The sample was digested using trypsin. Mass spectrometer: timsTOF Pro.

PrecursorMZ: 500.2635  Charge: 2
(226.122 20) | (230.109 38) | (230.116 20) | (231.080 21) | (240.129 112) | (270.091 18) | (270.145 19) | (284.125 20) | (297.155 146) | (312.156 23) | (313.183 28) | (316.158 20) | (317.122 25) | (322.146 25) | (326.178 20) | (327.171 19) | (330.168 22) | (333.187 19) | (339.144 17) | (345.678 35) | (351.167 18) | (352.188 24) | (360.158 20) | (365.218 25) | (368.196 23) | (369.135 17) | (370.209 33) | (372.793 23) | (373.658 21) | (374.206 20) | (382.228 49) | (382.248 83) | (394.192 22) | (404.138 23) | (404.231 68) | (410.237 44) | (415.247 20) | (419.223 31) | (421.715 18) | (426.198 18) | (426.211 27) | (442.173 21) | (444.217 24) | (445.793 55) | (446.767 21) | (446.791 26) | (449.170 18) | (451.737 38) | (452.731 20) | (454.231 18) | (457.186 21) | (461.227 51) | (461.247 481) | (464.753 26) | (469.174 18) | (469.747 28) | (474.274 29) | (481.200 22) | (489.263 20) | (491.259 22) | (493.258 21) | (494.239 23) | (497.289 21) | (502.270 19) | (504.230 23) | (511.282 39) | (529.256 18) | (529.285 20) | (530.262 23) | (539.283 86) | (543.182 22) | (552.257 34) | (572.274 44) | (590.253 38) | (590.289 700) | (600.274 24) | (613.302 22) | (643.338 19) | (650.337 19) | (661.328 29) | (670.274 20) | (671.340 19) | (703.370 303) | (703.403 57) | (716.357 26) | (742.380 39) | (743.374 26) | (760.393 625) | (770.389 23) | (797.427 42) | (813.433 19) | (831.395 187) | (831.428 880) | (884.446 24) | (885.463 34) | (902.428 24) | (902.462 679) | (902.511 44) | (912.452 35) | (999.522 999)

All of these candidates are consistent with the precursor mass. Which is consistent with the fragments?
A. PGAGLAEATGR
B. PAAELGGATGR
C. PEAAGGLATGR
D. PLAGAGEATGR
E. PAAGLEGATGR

E.

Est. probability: 99%
Peak assignments:
m/z 333.187: y3
m/z 461.247: y5
m/z 590.289: y6
m/z 703.370: y7
m/z 352.188: y7^2+
m/z 760.393: y8
m/z 831.428: y9
m/z 902.462: y10
m/z 451.737: y10^2+
m/z 297.155: b4
m/z 410.237: b5
m/z 539.283: b6
m/z 316.158: y3-17
m/z 444.217: y5-17
m/z 572.274: y6-18
m/z 742.380: y8-18
m/z 743.374: y8-17
m/z 884.446: y10-18
m/z 511.282: a6
m/z 491.259: precursor-18^2+
m/z 999.522: precursor
m/z 313.183: AAGL internal